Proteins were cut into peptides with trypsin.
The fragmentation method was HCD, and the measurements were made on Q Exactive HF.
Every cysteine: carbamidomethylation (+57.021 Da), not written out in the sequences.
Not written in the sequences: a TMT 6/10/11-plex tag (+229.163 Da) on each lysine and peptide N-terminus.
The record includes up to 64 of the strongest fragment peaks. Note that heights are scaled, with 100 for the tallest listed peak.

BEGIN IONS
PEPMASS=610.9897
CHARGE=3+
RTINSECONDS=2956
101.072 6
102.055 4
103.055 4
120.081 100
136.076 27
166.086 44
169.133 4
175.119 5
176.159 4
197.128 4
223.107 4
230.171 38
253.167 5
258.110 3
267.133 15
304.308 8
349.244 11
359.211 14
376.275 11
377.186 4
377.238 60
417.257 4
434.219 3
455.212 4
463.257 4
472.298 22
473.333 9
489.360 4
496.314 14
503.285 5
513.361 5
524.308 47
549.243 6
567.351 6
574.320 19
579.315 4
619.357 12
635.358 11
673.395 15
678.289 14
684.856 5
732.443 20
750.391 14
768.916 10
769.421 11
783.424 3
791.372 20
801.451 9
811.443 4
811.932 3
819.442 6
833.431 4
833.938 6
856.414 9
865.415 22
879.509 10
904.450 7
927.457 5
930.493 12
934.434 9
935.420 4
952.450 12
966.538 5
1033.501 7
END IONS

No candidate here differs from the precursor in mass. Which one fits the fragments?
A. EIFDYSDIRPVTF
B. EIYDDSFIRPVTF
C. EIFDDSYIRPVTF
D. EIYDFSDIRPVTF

The answer is B. The b and y ion matches total 9 for A, 15 for B, 9 for C and 11 for D.

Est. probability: 0.99
Marked peaks:
y1	166.086
y2	267.133
y4	463.257
y5	619.357
y6	732.443
y7	879.509
y8	966.538
b1	359.211
b2	472.298
b3	635.358
b4	750.391
b5	865.415
b6	952.450
b9++	684.856
b12++	833.431
b6-H2O	934.434
internal-PV-CO	169.133
internal-PV	197.128
immonium E	102.055
immonium F	120.081
immonium Y	136.076
cleaved tag	230.171
b12++ iso1	833.938